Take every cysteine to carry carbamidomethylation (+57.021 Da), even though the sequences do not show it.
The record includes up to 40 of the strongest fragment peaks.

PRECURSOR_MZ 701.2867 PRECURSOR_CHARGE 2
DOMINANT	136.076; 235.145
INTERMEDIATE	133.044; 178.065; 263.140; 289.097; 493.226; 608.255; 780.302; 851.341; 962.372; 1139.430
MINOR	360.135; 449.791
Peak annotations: 493.226: y5; 608.255: y6; 780.302: y8; 851.341: y9; 1139.430: y11; 263.140: b2; 962.372: y10-NH3; 235.145: a2; 289.097: internal CQ; 360.135: internal CQA; 133.044: imm. C(cam); 136.076: imm. Y
Sequences that fit:
#1 YVCQAGDDSSGDK (confidence 0.90)
Elemental formula: C55H84N16O25S; Calculated mass: 1400.5514 Da; Precursor mass error: +5.3 ppm; Bonds covered: 5 of 12; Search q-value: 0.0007; Precursor neutral mass: 1400.559 Da

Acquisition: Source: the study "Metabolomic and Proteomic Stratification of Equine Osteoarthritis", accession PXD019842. The biological source of the sample is Equus caballus. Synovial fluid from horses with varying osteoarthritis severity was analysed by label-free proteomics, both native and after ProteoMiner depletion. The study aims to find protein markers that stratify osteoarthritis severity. Experimental condition: material: synovial fluid; extract: ProteoMiner depleted. The protein sample was treated with trypsin for digestion. Measurements were performed with Q Exactive as the instrument.